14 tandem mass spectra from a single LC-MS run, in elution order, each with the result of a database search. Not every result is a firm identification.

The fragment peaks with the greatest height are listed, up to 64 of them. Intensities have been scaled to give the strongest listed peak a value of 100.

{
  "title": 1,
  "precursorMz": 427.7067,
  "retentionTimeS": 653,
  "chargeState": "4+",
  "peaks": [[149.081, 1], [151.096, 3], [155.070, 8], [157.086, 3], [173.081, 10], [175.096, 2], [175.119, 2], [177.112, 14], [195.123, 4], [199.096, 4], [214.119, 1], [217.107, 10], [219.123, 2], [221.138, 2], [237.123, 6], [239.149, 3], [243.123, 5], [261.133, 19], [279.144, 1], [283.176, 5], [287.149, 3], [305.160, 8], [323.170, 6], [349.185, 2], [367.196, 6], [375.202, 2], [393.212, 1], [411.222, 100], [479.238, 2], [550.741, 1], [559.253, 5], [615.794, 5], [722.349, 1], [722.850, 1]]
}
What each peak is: 175.119 = y1, 237.123 = a2, 367.196 = y5++, 479.238 = y7++, 550.741 = y8-NH3++, 559.253 = y8++, 615.794 = y9++, 722.349 = y12++, 722.850 = y12++ 13C
Call: TYGGVLC(+57.02)HSC(+57.02)LRER - fairly confident
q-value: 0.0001 | Order not fixed by the main ion series: T1-Y2, G3-V5, H8-S9, C10-E13

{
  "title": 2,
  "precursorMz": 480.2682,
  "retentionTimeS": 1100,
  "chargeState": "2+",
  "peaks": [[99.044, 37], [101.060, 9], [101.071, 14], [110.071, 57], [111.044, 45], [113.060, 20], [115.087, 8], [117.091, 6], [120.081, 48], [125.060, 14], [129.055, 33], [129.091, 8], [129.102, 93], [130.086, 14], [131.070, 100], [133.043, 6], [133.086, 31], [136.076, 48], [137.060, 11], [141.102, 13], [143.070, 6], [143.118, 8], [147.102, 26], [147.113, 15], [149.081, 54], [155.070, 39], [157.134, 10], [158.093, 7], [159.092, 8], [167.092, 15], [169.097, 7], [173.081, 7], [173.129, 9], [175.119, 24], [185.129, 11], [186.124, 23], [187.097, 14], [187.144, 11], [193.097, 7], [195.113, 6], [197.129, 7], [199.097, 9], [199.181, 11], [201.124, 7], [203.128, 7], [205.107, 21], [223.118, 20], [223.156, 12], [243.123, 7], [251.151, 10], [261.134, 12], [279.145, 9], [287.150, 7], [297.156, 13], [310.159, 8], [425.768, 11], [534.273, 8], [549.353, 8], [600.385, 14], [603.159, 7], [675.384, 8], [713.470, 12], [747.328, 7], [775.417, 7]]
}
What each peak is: 101.071 = imm. Q, 129.102 = y1-H2O, 130.086 = y1-NH3, 133.043 = imm. C(cam), 147.113 = y1, 157.134 = a2, 185.129 = b2, 534.273 = y4, 775.417 = y6
Call: IAIQLNC(+57.02)K - leaning

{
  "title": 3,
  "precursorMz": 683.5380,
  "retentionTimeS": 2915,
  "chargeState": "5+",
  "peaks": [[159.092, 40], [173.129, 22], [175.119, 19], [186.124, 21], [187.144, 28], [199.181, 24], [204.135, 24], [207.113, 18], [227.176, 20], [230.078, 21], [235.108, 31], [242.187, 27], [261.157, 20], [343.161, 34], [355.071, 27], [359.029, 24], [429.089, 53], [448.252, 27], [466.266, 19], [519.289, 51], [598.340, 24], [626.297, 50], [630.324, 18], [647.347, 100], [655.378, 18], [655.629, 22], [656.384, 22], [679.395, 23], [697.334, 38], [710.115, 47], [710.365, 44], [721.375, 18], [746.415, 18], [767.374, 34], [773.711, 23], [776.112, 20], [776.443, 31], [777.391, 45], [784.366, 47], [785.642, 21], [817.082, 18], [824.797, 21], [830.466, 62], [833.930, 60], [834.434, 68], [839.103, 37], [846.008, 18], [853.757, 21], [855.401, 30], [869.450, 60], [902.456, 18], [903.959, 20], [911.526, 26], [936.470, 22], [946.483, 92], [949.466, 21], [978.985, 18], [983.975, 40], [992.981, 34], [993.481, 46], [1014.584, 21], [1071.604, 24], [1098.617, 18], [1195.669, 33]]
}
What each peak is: 230.078 = b2, 343.161 = b3, 448.252 = y4-H2O, 466.266 = y4, 626.297 = y5, 697.334 = y6, 721.375 = b12++, 784.366 = y7, 853.757 = b22+++, 855.401 = y8
Call: NDLFEDKPRNVIFVDFGHSSLQASAC(+57.02)AFTK - fairly confident
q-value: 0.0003 | From protein: Hsc70Cb, isoform G (Hsp110, M9MSL3) | Order not fixed by the main ion series: N1-D2, F4-I12, F13-Q22, A27-K30

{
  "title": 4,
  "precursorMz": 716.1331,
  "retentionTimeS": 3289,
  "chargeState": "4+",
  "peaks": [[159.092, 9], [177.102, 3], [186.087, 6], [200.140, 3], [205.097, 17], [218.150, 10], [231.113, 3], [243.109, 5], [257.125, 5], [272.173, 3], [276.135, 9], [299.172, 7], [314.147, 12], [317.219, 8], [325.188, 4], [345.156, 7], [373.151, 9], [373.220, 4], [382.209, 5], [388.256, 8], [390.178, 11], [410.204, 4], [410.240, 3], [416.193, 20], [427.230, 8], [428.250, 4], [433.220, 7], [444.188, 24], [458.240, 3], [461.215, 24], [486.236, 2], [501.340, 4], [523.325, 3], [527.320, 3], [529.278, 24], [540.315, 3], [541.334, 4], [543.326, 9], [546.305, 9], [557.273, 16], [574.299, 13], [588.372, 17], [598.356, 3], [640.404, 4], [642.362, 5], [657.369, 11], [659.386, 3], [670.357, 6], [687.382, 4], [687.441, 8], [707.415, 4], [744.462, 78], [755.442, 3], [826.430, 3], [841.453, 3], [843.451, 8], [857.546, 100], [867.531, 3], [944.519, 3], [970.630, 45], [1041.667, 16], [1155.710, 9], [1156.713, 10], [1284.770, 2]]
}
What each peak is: 159.092 = imm. W, 200.140 = a2, 272.173 = y2, 373.220 = y3, 410.204 = b4-NH3, 427.230 = b4, 543.326 = y5, 657.369 = y6, 826.430 = y7-NH3, 841.453 = b9, 843.451 = y7, 944.519 = b20++
Call: LNQAKGASAISVAKSLGFSGMWNGLTPR - fairly confident
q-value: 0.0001 | From protein: Phosphate carrier protein, mitochondrial (Mpcp2, Q9XZE4) | Order not fixed by the main ion series: L1-A4, K5-A9, I10-G20, G24-L25, P27-R28
Apparently also in the isolation window: FGANAILGVSLAVAK (2+, m/z 715.92): 205.097 = b2, 218.150 = y2, 276.135 = b3, 317.219 = y3, 388.256 = y4, 390.178 = b4, 461.215 = b5, 501.340 = y5, 574.299 = b6, 588.372 = y6, 687.382 = b7, 687.441 = y7, 744.462 = y8, 857.546 = y9, 970.630 = y10, 1041.667 = y11, 1155.710 = y12

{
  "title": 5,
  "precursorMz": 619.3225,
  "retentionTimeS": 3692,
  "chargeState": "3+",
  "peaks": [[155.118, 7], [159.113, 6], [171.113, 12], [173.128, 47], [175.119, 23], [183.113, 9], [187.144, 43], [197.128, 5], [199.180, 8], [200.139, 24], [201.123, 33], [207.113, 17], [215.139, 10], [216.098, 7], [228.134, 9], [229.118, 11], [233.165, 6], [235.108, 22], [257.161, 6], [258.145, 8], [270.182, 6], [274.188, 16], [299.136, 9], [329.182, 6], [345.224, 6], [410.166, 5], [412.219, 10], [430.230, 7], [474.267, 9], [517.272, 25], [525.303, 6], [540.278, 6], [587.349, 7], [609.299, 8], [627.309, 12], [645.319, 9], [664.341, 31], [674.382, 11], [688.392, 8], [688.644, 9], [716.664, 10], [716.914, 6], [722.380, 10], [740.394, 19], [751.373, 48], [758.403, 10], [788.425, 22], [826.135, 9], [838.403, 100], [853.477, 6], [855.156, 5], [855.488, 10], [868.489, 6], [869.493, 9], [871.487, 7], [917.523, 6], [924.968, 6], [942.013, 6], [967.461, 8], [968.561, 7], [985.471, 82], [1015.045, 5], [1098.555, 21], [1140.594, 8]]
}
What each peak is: 173.128 = a2, 175.119 = y1, 183.113 = b2-H2O, 187.144 = int TL-CO, 197.128 = int TL-H2O, 201.123 = b2, 207.113 = int FS-CO, 215.139 = int TL, 216.098 = int QS, 229.118 = int EV, 235.108 = int FS, 257.161 = y2-NH3, 274.188 = y2, 329.182 = b3, 517.272 = y4, 627.309 = b7-H2O, 645.319 = b7, 664.341 = y5, 740.394 = b8-H2O, 751.373 = y6, 758.403 = b8, 838.403 = y7, 853.477 = b9-H2O, 871.487 = b9, 967.461 = y8-H2O, 985.471 = y8, 1098.555 = y9
Call: SLQSGATLLFSSFNEVR - confident
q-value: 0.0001 | Order not fixed by the main ion series: S1-L2, S4-T7, N14-E15

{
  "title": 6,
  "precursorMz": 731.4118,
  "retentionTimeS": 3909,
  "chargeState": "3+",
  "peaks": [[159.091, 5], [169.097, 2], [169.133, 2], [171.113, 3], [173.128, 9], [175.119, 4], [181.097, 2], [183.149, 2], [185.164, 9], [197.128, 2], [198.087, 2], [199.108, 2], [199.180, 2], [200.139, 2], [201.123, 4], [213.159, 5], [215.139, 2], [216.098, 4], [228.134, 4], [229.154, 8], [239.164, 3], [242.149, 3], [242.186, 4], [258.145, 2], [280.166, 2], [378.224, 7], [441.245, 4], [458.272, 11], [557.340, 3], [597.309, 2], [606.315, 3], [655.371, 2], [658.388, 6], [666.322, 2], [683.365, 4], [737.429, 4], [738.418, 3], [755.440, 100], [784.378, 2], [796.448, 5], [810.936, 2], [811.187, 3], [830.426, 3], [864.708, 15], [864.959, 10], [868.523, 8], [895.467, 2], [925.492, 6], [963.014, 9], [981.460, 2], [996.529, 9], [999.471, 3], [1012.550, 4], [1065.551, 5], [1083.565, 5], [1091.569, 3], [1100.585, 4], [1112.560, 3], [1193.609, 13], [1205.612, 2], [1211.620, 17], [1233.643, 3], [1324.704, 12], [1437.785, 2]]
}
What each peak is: 159.091 = imm. W, 169.133 = int VP-CO, 171.113 = int PT-CO, 173.128 = int TV-CO, 175.119 = y1, 181.097 = int PT-H2O, 185.164 = a2, 197.128 = int VP, 198.087 = int SQ-H2O, 199.108 = int PT, 201.123 = int TV, 213.159 = b2, 216.098 = int SQ, 242.149 = int QI, 378.224 = y7++, 441.245 = y4-NH3, 458.272 = y4, 557.340 = y5, 597.309 = b10-H2O++, 606.315 = b10++, 655.371 = a5, 658.388 = y6, 683.365 = b5, 737.429 = y7-H2O, 738.418 = y7-NH3, 755.440 = y7, 796.448 = b6, 868.523 = y8, 925.492 = b7, 996.529 = b8, 1065.551 = b9-H2O, 1083.565 = b9, 1193.609 = b10-H2O, 1211.620 = b10, 1324.704 = b11, 1437.785 = b12
Call: VIWFHLEASQIIPTVPVSR - confident
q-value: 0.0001 | From protein: Nuclear pore complex protein Nup205 (Nup205, Q8IQV9) | Order not fixed by the main ion series: V1-I2, W3-H5, P16-S18

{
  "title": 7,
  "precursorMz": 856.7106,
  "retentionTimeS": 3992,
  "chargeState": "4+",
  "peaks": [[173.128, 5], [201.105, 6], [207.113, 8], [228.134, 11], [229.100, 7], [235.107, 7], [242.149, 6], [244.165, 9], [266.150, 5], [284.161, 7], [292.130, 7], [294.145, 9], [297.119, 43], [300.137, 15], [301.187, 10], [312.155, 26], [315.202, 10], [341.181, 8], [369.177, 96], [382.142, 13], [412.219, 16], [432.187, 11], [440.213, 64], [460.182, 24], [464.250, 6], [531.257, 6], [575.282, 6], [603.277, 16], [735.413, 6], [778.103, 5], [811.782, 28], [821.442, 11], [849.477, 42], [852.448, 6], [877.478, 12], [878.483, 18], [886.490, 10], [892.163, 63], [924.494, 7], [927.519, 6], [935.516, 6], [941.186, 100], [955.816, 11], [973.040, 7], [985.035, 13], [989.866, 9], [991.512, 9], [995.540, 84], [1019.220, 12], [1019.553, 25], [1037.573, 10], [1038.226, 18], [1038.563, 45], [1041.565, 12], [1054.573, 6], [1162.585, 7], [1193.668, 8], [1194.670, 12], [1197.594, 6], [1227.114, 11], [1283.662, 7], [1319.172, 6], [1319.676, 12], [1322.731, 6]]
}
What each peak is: 207.113 = int AY-CO, 228.134 = int NL, 235.107 = int AY, 242.149 = int QL, 244.165 = y2, 284.161 = a3, 292.130 = int QY, 294.145 = b3-H2O, 301.187 = y3, 312.155 = b3, 341.181 = a4, 369.177 = b4, 412.219 = a5, 440.213 = b5, 464.250 = y4, 575.282 = y5-NH3, 603.277 = b6, 735.413 = y20+++, 778.103 = y21+++, 811.782 = y22+++, 821.442 = b15-H2O++, 849.477 = y23+++, 852.448 = prec-NH3++++, 877.478 = y8, 892.163 = y24+++, 941.186 = y25+++, 995.540 = y26+++, 1019.220 = y27+++, 1019.553 = y27+++ 13C, 1038.226 = y28+++, 1038.563 = y28+++ 13C
Call: (-17.03)-QSLGAYFQLTQAVRLGNLKRFGDVVSQYGPK - fairly confident
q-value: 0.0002 | From protein: Probable 26S proteasome non-ATPase regulatory subunit 3 (Rpn3, P25161) | Order not fixed by the main ion series: Q1-L3, A12-D23, V24-Q27, P30-K31

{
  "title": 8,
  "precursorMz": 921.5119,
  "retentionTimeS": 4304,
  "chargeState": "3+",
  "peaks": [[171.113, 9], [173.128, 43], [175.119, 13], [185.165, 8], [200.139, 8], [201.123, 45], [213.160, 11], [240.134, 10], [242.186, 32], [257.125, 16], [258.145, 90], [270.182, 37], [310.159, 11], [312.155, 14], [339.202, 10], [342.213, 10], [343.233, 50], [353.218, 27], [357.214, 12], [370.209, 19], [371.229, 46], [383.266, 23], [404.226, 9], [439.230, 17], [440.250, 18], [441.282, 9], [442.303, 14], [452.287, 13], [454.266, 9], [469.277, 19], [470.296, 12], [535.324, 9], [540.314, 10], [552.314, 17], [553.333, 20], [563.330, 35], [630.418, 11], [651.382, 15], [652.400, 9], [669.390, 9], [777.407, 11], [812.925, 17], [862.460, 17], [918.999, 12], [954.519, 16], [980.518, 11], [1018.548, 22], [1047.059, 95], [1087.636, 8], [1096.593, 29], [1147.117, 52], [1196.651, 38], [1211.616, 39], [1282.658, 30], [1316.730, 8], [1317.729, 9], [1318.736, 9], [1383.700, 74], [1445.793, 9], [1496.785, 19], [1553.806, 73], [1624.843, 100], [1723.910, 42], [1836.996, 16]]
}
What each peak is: 171.113 = int LG, 173.128 = a2, 175.119 = y1, 185.165 = int IV-CO, 201.123 = b2, 213.160 = int IV, 240.134 = b3-H2O, 257.125 = int GGAA, 258.145 = b3, 270.182 = int GIV, 343.233 = a4, 353.218 = b4-H2O, 357.214 = int VTVG, 371.229 = b4, 383.266 = int LGIV, 442.303 = a5, 452.287 = b5-H2O, 470.296 = b5, 553.333 = b6-H2O, 563.330 = y4, 652.400 = b7-H2O, 777.407 = y13++, 812.925 = y14++, 862.460 = y15++, 918.999 = y16++, 954.519 = y17++, 1018.548 = y19++, 1047.059 = y20++, 1096.593 = y21++, 1147.117 = y22++, 1196.651 = y23++, 1211.616 = y9, 1282.658 = y10, 1383.700 = y11, 1496.785 = y12, 1553.806 = y13, 1624.843 = y14, 1723.910 = y15, 1836.996 = y16
Call: SLGIVTVGGAALVAGITAYKNQDQLFR - confident
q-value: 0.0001 | From protein: Dihydroorotate dehydrogenase (quinone), mitochondrial (Dhod, P32748) | Order not fixed by the main ion series: S1-L2, G9-A10, Y19-D23, Q24-F26

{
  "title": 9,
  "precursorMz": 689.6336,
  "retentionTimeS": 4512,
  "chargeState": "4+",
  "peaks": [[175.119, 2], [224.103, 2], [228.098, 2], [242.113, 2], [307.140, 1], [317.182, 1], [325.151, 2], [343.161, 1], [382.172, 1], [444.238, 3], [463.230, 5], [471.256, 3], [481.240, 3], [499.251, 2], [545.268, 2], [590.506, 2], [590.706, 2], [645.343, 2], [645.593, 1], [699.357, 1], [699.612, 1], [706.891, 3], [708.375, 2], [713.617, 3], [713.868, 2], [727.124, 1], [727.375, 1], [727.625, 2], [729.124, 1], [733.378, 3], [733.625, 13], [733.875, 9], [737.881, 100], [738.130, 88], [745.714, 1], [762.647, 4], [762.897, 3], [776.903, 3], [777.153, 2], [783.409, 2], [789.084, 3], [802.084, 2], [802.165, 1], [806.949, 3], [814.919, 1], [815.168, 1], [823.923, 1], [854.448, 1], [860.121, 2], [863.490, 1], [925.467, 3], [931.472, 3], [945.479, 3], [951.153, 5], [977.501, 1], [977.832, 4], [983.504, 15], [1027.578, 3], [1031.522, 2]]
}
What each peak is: 706.891 = y14++, 806.949 = y16++, 863.490 = y17++, 1027.578 = y10
Call: LC(+57.02)VLGLC(+57.02)TLISLGEAKPQVLSEVAGK - tentative

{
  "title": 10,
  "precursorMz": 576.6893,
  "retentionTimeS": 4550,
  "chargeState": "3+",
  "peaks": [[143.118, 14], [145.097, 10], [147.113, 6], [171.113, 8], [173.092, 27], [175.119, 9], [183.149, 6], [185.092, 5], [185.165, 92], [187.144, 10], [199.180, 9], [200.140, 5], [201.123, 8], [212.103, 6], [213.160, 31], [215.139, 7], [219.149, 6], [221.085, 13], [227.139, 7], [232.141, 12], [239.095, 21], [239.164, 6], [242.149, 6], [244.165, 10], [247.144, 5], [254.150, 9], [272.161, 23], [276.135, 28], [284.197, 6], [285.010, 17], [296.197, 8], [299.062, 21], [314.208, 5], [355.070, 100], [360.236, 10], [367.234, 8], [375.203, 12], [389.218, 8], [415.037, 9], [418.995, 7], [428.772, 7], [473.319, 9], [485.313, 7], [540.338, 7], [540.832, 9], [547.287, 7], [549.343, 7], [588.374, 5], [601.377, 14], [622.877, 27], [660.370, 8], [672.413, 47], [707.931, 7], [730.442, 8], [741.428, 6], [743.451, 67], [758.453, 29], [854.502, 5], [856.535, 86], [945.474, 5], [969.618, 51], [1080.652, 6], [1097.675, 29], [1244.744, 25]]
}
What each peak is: 143.118 = int AV-CO, 145.097 = int TA-CO, 171.113 = int AV, 173.092 = int TA, 175.119 = y1, 185.165 = a2, 201.123 = int VT, 213.160 = b2, 219.149 = int VF-CO, 232.141 = y2, 242.149 = int QI, 247.144 = int VF, 254.150 = int VTA-H2O, 272.161 = int VTA, 276.135 = int FQ, 296.197 = b3-H2O, 314.208 = b3, 360.236 = y3, 367.234 = b4-H2O, 375.203 = int VFQ, 389.218 = int FQI, 428.772 = y8++, 473.319 = y4, 485.313 = y9++, 540.832 = y10-NH3++, 549.343 = y10++, 601.377 = y5, 622.877 = y11++, 672.413 = y6, 707.931 = y13++, 741.428 = b7-H2O, 743.451 = y7, 758.453 = y14++, 856.535 = y8, 969.618 = y9, 1080.652 = y10-NH3, 1097.675 = y10, 1244.744 = y11
Call: LVTAVFQILAAQLKGR - confident
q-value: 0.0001 | Order not fixed by the main ion series: L1-V2, A4-V5

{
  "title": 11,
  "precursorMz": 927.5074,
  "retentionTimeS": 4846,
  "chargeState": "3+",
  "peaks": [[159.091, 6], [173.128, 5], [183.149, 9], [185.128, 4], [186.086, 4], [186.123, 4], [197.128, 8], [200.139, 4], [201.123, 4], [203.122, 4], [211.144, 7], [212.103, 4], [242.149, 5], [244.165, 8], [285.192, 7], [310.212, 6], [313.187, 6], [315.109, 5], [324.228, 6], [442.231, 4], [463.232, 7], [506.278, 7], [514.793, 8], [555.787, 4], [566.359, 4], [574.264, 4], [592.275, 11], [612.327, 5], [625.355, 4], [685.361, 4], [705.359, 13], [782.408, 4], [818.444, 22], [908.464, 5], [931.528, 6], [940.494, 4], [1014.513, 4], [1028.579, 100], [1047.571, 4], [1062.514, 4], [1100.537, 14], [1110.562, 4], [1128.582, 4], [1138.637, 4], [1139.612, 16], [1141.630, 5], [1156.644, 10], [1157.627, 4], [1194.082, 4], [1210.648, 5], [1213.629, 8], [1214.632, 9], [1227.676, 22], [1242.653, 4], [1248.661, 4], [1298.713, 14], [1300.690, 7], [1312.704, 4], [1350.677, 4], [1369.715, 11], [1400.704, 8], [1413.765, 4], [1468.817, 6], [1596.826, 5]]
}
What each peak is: 173.128 = int SL-CO, 183.149 = int PI-CO, 185.128 = int LA, 186.086 = int QG, 201.123 = int SL, 203.122 = a2, 211.144 = int PI, 242.149 = int LAG, 313.187 = int AGLA, 324.228 = int PIL, 463.232 = y4, 506.278 = b4, 514.793 = y9++, 555.787 = b10-H2O++, 574.264 = y5-H2O, 592.275 = y5, 612.327 = b11-H2O++, 685.361 = b13++, 705.359 = y6, 818.444 = y7, 931.528 = y8, 940.494 = b8, 1028.579 = y9, 1110.562 = b10-H2O, 1128.582 = b10, 1138.637 = y10-H2O, 1139.612 = y10-NH3, 1156.644 = y10, 1210.648 = y11-NH3, 1227.676 = y11, 1298.713 = y12, 1312.704 = b12, 1369.715 = b13, 1468.817 = y14
Call: MVKFFSLSTSLAGLAAQPILLEQGMK - confident
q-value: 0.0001 | From protein: Transmembrane protein 70 homolog, mitochondrial (Tmem70, Q95SS8) | Order not fixed by the main ion series: M1-F4, F5-S8, T9-S10, L11-A12, Q23-K26

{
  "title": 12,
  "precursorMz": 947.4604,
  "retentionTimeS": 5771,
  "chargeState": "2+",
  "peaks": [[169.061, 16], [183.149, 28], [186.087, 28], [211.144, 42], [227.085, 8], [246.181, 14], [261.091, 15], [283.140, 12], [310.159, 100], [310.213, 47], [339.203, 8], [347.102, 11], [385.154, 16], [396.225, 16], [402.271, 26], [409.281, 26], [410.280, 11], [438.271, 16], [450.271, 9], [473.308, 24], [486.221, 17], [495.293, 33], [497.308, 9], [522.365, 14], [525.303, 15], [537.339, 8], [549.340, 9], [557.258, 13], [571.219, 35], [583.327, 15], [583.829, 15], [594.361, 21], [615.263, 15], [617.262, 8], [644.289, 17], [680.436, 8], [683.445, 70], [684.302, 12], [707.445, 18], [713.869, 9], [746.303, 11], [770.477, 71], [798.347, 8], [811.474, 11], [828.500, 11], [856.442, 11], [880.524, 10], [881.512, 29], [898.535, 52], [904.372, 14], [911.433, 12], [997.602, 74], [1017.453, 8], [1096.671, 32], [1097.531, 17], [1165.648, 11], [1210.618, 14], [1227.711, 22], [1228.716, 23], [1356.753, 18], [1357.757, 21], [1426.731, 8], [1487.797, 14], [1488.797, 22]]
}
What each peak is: 385.154 = b3, 571.219 = b5, 684.302 = b6, 798.347 = y8, 911.433 = y9, 1097.531 = y11, 1210.618 = y12
Call: (-17.03)-QLC(+57.02)ADIISVLSMTMGSGK - fairly confident
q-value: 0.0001 | From protein: 26S proteasome non-ATPase regulatory subunit 2 (Rpn1, Q9VW54) | Order not fixed by the main ion series: Q1-C3, A4-D5, S8-V9, S11-K18

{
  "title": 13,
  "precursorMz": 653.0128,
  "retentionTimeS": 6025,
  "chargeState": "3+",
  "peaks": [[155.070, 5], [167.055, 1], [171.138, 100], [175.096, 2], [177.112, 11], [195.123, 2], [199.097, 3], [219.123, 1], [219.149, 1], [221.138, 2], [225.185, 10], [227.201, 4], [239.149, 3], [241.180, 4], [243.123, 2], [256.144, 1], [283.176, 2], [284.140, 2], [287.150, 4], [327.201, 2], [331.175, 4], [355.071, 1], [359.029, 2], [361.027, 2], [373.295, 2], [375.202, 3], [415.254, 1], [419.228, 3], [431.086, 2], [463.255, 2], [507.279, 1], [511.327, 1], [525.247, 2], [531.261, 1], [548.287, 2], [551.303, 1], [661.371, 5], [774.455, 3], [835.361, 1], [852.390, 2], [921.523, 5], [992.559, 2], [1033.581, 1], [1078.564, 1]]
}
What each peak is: 219.149 = a2, 531.261 = y4-NH3, 548.287 = y4, 661.371 = y5, 774.455 = y6, 835.361 = b8-NH3, 852.390 = b8, 921.523 = y7, 992.559 = y8
Call: VFGSFAENLAFLLQC(+57.02)LK - fairly confident
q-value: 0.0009 | From protein: Origin recognition complex subunit 4 (Orc4, Q9W102) | Order not fixed by the main ion series: V1-N8, Q14-K17

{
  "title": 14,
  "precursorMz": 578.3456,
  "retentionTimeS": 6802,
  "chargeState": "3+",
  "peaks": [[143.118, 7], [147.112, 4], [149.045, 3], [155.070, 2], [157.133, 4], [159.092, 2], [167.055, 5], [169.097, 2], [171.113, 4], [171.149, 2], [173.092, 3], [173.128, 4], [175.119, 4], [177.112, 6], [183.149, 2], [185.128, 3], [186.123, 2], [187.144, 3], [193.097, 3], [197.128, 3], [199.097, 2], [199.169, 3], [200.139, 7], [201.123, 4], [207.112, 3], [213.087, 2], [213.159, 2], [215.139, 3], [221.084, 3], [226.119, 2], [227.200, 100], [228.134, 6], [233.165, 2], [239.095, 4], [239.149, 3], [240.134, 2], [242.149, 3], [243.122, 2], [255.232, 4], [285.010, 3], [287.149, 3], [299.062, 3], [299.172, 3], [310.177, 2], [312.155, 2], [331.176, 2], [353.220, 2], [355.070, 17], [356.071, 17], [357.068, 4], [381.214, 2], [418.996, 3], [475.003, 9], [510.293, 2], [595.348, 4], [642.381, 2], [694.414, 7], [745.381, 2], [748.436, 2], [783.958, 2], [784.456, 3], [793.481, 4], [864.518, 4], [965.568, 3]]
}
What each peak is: 147.112 = y1, 200.139 = a2, 228.134 = b2, 299.172 = b3, 310.177 = y2, 381.214 = y3, 595.348 = y5, 694.414 = y6, 793.481 = y7, 864.518 = y8, 965.568 = y9
Call: NLAVSLGLTAVVTIAYK - fairly confident
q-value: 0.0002 | From protein: Cyclope, isoform A (cype, Q9VMS1) | Order not fixed by the main ion series: N1-L2, V4-L8, T13-I14

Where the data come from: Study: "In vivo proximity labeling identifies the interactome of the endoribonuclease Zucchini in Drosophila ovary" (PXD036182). The origin of the sample is Drosophila melanogaster. Recorded for this sample: material: ovary; genotype: transgenic Zucchini-TurboID; treatment: bait: Zucchini-TurboID; extract: streptavidin-enriched biotinylated peptides. Enzyme: trypsin. Instrument used: Orbitrap Eclipse. Fragmentation used: HCD.